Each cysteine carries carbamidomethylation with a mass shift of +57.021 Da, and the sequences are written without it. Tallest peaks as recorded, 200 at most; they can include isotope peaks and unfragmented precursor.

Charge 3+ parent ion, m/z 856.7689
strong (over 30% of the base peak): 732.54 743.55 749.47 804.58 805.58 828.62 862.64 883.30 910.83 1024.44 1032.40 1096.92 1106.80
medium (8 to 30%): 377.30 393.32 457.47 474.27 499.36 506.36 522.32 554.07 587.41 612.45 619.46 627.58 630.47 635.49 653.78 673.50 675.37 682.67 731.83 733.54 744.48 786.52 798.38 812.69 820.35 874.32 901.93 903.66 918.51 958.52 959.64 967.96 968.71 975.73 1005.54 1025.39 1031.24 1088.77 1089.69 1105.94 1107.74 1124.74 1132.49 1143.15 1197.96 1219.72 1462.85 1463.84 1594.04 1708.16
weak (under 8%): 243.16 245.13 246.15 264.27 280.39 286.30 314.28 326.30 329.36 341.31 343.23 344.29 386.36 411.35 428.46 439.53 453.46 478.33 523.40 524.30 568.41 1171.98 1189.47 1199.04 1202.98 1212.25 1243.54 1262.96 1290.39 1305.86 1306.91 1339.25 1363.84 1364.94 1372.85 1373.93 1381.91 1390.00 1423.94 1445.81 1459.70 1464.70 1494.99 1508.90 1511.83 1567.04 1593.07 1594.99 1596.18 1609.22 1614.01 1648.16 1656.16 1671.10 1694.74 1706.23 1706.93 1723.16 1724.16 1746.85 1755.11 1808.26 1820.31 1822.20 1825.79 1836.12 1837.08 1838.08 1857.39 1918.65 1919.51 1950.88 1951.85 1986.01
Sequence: VGGPPPEGLPGFNSGVMLLNLEAM[Oxidation]R - near certain
Mods: oxidation on M24; Chemical formula: C113H182N30O34S2; Cleavages seen: 12 of 24; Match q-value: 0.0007; Neutral mass: 2567.285 Da; Residues whose order the peaks leave open: V1-P6, E7-L9, P10-N13, A23-R25
Assignments: y3 (393.32); y4 (522.32); y4 isotope (523.40); y5 (635.49); b14^2 (653.78); b8-H2O or b15-H2O^2 (673.50); y12^2 (675.37); b15^2 (682.67); y6 (749.47); b9-H2O (786.52); b9 (804.58); b9 isotope (805.58); y7 (862.64); y16-H2O^2 (874.32); y16^2 (883.30); b19^2 (910.83); b20^2 or y18^2 (967.96); y8 (975.73); b21^2 (1024.44); y19^2 (1032.40); b22^2 or y9-H2O (1088.77); y9 (1106.80); y9 isotope (1107.74); b24^2 or y23-H2O^2 (1197.96); b13 (1219.72); y11 (1262.96); b14 (1306.91); b15 (1363.84); b15 isotope (1364.94); b16 (1462.85); b17 (1594.04); b17 isotope (1594.99); b18 (1706.93)

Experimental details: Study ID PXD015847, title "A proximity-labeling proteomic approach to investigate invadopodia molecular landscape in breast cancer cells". Sample from Homo sapiens. Conditions of this sample: strain: MDA-MB-231; material: cells; extract: avidin pulldown of biotinylated proteins. The digesting enzyme was trypsin. Mass spectrometer: LTQ Orbitrap Velos. MS2 resolution: low (0.5 m/z tolerance).